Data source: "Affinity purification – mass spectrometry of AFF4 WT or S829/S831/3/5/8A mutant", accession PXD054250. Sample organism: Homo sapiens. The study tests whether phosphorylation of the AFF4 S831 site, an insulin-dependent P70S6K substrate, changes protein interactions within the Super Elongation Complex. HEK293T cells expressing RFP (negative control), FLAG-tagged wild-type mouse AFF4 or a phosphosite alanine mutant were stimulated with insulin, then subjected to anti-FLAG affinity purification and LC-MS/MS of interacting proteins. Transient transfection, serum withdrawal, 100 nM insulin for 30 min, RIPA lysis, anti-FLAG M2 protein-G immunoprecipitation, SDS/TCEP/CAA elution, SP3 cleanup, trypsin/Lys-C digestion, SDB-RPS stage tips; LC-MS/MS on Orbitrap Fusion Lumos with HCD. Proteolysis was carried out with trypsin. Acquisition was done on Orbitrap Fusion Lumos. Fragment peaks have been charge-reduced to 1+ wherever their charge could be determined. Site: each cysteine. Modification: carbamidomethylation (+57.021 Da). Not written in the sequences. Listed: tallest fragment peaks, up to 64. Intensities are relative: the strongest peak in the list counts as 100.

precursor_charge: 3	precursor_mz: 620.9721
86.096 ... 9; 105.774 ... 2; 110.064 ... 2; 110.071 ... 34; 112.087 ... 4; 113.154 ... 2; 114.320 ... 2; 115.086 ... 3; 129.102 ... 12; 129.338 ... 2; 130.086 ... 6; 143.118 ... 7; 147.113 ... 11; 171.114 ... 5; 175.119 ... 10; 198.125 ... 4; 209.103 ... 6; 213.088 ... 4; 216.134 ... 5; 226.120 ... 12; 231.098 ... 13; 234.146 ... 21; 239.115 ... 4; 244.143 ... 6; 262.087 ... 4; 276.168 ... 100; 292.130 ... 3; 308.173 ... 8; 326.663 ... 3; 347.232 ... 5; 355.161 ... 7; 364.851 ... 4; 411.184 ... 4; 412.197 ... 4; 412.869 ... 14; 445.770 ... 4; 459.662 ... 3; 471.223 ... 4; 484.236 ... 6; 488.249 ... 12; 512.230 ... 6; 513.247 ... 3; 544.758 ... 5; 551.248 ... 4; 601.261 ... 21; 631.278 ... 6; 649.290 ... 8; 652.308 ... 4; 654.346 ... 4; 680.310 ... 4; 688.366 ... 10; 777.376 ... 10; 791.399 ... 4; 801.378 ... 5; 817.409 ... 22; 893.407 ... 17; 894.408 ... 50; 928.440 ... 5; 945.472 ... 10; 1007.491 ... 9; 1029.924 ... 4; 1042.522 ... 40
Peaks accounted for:
- 86.096: imm. L/I
- 110.071: imm. H
- 112.087: imm. R-NH3
- 143.118: a2
- 171.114: b2
- 175.119: y1
- 198.125: int. PQ-CO
- 209.103: int. AH
- 213.088: int. PD
- 226.120: int. PQ
- 239.115: int. HT
- 262.087: int. TC
- 276.168: y2
- 308.173: b3
- 355.161: int. PQE
- 411.184: int. CLH
- 471.223: y4-NH3
- 488.249: y4
- 512.230: int. HTCL
- 513.247: y9-NH3²⁺
- 551.248: b5-H2O
- 688.366: y6
- 777.376: y13²⁺
- 817.409: y7
- 928.440: y8-NH3
- 945.472: y8
- 1042.522: y9
Suggested sequence: VAHTCLHPQESLPDTR (very high)
Mods: only the fixed ones; Theoretical neutral mass: 1859.8948 Da; Mass error: -0.2 ppm; Matched intensity: 56%; Cleavages seen: 9 of 15; Protein match: Cyclin-T1 (CCNT1, O60563); Measured neutral mass: 1859.894 Da